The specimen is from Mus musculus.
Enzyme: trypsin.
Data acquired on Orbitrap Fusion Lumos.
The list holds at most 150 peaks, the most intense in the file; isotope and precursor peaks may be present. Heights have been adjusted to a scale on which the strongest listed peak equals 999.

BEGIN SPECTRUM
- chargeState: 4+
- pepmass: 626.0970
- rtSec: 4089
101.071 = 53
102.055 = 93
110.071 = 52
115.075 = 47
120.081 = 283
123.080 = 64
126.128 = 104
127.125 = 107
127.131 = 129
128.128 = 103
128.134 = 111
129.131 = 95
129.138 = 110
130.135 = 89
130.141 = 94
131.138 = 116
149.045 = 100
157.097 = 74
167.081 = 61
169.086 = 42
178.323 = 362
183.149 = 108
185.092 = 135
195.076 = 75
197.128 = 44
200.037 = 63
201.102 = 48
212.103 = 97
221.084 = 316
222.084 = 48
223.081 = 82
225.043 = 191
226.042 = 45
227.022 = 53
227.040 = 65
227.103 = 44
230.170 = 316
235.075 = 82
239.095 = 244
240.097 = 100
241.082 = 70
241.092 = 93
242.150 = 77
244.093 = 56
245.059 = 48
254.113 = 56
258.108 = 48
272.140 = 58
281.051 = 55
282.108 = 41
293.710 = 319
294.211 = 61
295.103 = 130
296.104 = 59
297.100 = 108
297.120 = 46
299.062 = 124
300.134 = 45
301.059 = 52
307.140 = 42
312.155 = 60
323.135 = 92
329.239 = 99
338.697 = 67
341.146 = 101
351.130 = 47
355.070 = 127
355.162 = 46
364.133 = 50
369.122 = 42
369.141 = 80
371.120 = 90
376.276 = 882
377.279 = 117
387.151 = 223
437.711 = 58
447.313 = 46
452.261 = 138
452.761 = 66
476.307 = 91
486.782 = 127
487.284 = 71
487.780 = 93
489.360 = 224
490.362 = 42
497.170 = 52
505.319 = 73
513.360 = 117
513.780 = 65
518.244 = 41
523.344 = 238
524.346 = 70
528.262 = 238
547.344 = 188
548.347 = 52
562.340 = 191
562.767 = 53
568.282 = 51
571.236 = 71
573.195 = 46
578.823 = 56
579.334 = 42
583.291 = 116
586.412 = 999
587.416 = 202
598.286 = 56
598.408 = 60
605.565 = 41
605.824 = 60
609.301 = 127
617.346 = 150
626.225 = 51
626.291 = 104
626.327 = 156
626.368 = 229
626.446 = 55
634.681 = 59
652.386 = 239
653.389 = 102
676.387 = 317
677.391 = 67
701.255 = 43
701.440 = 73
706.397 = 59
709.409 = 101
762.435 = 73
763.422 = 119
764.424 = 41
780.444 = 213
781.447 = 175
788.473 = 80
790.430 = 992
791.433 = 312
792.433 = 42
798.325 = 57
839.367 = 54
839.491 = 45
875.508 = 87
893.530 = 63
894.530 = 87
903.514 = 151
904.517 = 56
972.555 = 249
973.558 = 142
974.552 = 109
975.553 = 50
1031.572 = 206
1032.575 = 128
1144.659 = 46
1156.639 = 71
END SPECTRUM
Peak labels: y1 (376.276) | y2 (489.360) | y3 (586.412) | y3++ (293.710) | y4 (701.440) | y5 (788.473) | y6 (875.508) | y7 (972.555) | y7++ (486.782) | y9 (1156.639) | y9++ (578.823) | b1 (329.239) | b2 (476.307) | b3 (547.344) | b4 (676.387) | b5 (790.430) | b6 (903.514) | b8 (1031.572) | b9 (1144.659) | a5 (762.435) | int(PS-CO) (157.097) | int(PS-H2O) (167.081) | int(PS) (185.092) | int(NP) (212.103) | int(LAG) (242.150) | int(EN) (244.093) | int(PSSD) (387.151) | int(PSPSSD) (571.236) | immonium E (102.055) | immonium F (120.081) | whole tag (230.170) | tag reporter (126.128) | tag reporter (127.125) | tag reporter (127.131) | tag reporter (128.128) | tag reporter (128.134) | tag reporter (129.131) | tag reporter (129.138) | tag reporter (130.135) | tag reporter (130.141) | tag reporter (131.138) | y3++ iso1 (294.211) | y1 iso1 (377.279) | y7++ iso1 (487.284) | y2 iso1 (490.362) | b3 iso1 (548.347) | y3 iso1 (587.416) | b4 iso1 (677.391) | b5 iso1 (791.433) | b5 iso2 (792.433) | b6 iso1 (904.517) | y7 iso1 (973.558) | b8 iso1 (1032.575)
ID: [TMT6plex]-VFAENLAGLSNPSPSSDPIK[TMT6plex]
Posterior probability: 0.99
Modified residues: a TMT 6/10/11-plex tag on the N-terminus and a TMT 6/10/11-plex tag on K20
Chemical formula: C106[13C]8H183N25[15N]2O35
Theoretical neutral mass: 2500.3579 Da
Share of listed intensity explained: 51%
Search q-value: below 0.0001
Protein: Titin (Ttn, A2ASS6)
Protein's organism: Mus musculus
Measured neutral mass: 2500.359 Da
Stretches of unproven order: A7-G8, S10-N11, P12-S13